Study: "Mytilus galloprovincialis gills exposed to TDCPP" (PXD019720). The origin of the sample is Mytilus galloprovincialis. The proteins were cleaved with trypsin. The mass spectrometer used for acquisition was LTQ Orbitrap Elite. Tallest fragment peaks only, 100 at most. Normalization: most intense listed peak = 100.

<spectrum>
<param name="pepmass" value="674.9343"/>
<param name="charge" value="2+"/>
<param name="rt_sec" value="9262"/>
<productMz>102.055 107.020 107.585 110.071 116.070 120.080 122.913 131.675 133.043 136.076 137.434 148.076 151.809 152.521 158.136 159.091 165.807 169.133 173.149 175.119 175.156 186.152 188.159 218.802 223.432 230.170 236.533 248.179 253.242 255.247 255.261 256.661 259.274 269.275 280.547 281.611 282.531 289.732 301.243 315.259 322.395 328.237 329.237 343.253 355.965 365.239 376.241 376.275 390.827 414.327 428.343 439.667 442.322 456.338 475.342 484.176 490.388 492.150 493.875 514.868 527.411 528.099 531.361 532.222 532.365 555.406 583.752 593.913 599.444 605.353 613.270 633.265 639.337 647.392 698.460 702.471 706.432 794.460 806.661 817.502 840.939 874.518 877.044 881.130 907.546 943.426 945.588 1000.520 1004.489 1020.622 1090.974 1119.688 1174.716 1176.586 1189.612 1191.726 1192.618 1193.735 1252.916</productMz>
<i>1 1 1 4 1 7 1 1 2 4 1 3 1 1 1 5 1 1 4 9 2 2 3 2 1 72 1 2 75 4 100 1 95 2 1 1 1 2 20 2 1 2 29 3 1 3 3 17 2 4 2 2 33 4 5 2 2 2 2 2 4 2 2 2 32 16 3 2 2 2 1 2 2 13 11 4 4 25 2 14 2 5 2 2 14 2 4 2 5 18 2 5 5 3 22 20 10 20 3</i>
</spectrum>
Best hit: (tmt)-VLIFDGVK(tmt) (tentative, 50%); or (tmt)-VLLFDGVK(tmt) (tentative, 50%)
Precursor neutral mass: 1347.854 Da
Peaks accounted for, assuming the first: immonium F 120.080; cleaved tag 230.170; a1 301.243; b1 329.237; y1 376.275; a2 414.327; b2 442.322; y2 475.342; a3 527.411; y3 532.365; b3 555.406; y4 647.392; b4 702.471; y5 794.460; b5 817.502; b6 874.518; y6 907.546; y7 1020.622